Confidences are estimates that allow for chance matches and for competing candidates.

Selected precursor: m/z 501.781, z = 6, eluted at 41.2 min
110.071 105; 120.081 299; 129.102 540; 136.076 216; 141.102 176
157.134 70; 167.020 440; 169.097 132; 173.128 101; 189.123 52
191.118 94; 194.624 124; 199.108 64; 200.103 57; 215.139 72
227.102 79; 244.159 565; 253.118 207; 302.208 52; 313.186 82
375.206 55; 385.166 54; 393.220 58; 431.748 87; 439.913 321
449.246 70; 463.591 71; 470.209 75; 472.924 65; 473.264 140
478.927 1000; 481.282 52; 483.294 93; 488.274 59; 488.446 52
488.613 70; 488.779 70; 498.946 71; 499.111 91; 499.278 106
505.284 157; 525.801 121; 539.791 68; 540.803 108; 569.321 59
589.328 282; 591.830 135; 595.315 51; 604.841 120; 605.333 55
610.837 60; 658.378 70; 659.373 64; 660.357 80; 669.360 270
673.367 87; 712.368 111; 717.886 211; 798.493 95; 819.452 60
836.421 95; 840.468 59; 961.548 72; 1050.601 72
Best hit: KELDYERIHKKM[+15.9949]LKPAFIFDGRRV
Conf.: strong
Calculated monoisotopic mass: 3004.6433 Da
Share of listed intensity explained: 25%
Bonds covered: 6 of 23
Protein match: UDP-glucose 6-dehydrogenase (UGDH, O60701)
Organism: Homo sapiens
Precursor neutral mass: 3004.642 Da
Order taken from the database: K1-K14, F19-D20, G21-V24
Fragment annotation: 244.159 (y4++) | 120.081 (imm(F)) | 589.328 (y10++) | 136.076 (imm(Y)) | 505.284 (y8++) | 540.803 (y9++) | 499.278 (precursor-NH3^6 iso2) | 110.071 (imm(H)) | 499.111 (precursor-NH3^6 iso1) | 431.748 (y7++) | 498.946 (precursor-NH3^6) | 393.220 (y10+++) | 375.206 (y6++)

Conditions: The study's record names Escherichia coli and Homo sapiens. A549 cells infected with Salmonella enterica; MAPP proteasome-peptide isolation, proteasome pull-down and whole-cell extract; trypsin digestion for shotgun; label-free LC-MS/MS on Orbitrap Exploris 480. Experimental condition: strain: A549; material: cells. The peptides went into the measurement without being digested by a protease. Fragmentation: HCD; instrument: Orbitrap Exploris 480.